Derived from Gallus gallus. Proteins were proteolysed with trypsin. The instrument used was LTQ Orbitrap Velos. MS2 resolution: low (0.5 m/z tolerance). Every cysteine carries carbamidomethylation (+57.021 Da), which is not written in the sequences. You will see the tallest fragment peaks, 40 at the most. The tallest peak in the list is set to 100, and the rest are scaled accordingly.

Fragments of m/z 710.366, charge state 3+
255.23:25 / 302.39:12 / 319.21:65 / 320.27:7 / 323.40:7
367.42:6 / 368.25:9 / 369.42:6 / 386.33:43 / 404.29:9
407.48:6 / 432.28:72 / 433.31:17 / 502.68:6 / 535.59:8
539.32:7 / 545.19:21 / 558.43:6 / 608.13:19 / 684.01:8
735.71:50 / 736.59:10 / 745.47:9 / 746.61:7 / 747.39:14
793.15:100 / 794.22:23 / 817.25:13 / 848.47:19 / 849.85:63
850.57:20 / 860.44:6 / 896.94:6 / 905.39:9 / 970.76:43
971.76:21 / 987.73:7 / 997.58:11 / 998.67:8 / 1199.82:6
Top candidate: [Acetyl]-M[Oxidation]ELLDSPAPLRPLHDNPR 99%
Calculated mass: 2128.0735 Da
Intensity explained: 72%
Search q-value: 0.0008
Order not shown by the fragments: P7-A8, P9-R11, P12-D15, N16-R18
Peak assignments:
793.15  y14++
432.28  b3
319.21  b2
849.85  y15++
735.71  y13++
970.76  y17++
386.33  y3
255.23  y2-NH3
545.19  b4
608.13  y10++
848.47  y7
433.31  b3 isotope
747.39  b6
368.25  y3-H2O
404.29  a3
987.73  y8-NH3